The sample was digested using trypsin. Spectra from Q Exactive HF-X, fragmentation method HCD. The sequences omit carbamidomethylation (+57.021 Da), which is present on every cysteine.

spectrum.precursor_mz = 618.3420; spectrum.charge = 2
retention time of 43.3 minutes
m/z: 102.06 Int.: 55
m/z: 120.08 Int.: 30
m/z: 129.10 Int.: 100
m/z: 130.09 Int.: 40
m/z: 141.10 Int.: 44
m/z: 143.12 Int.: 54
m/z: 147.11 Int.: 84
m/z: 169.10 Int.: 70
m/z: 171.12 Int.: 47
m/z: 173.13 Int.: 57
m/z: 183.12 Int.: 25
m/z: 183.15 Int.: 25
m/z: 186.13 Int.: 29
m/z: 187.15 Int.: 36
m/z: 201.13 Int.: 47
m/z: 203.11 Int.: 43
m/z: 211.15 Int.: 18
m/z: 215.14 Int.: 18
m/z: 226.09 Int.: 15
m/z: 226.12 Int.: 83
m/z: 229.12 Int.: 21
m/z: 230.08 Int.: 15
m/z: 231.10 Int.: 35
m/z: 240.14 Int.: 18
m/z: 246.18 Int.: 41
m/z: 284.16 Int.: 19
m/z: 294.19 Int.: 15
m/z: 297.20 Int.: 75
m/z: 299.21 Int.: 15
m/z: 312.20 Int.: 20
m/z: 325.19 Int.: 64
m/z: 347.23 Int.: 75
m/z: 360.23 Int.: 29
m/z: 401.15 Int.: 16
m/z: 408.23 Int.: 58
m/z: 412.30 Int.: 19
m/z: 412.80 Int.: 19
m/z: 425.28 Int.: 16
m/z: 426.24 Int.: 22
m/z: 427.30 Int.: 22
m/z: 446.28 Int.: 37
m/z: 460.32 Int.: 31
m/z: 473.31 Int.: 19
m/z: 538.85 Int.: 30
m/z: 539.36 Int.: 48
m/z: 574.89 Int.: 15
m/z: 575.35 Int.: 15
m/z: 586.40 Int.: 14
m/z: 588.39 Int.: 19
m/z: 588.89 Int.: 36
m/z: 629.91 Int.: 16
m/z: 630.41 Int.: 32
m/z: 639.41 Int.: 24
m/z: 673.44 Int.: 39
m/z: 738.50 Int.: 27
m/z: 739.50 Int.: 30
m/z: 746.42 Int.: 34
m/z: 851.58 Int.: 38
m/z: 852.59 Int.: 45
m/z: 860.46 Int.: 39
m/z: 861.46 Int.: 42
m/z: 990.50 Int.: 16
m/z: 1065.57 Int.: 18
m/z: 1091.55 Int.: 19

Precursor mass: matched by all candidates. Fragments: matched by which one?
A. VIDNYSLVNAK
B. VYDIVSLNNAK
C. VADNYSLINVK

Answer: C, VADNYSLINVK. For the b and y ions, the match counts are 1 for A, 1 for B and 9 for C.

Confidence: 99%
Explained peaks: 129.10 y1-H2O, 130.09 y1-NH3, 143.12 a2, 147.11 y1, 171.12 b2, 246.18 y2, 360.23 y3, 473.31 y4, 586.40 y5, 673.44 y6, 990.50 b9, 1065.57 y9
Probably mixed in: IGKKPITIPAGVTVTENGNDITVK/4 at m/z 617.11, with 299.21 b3, 347.23 y3, 460.32 y4, 738.50 b7, 746.42 y7, 851.58 b8, 860.46 y8